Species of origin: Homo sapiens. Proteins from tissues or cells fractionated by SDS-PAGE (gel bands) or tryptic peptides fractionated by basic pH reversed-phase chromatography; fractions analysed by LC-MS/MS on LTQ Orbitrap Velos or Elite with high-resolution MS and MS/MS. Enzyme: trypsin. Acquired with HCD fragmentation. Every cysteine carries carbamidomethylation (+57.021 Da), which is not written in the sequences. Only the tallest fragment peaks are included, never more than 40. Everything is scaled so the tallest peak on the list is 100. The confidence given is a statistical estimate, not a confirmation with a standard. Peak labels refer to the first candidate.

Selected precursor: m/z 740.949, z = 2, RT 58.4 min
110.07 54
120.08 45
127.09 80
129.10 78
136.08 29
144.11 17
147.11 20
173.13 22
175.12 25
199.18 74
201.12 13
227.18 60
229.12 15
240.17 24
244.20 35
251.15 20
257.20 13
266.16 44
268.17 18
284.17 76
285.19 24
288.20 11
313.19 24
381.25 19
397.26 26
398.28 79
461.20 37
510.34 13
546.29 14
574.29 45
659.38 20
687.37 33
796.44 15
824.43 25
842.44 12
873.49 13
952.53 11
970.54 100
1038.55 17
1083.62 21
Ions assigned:
970.54,y_8
398.28,b_3
129.10,a_1
284.17,y_2
199.18,int(LL-CO)
227.18,int(LL)
110.07,immonium H
120.08,immonium F
574.29,int(PSFEL)
266.16,y_2-H2O
461.20,int(PSFE)
687.37,int(PSFELL)
397.26,y_3
1083.62,y_9
659.38,b_11-NH3++
251.15,int(LH)
147.11,y_1
381.25,b_3-NH3
510.34,y_4
873.49,y_7
952.53,y_8-H2O
Possible peptides: {"[+43.0058]-ILKLPSFELLHK": "95%"}
PTMs: carbamylation on the N-terminus
Chemical formula: C71H117N17O17
Calculated mass: 1479.8813 Da
Matched intensity: 67%
Cleavages seen: 7 of 11
From protein: DNA damage-binding protein 1 (DDB1, Q16531)
Protein positions: 568-579
Taxon: Homo sapiens
Neutral mass: 1479.883 Da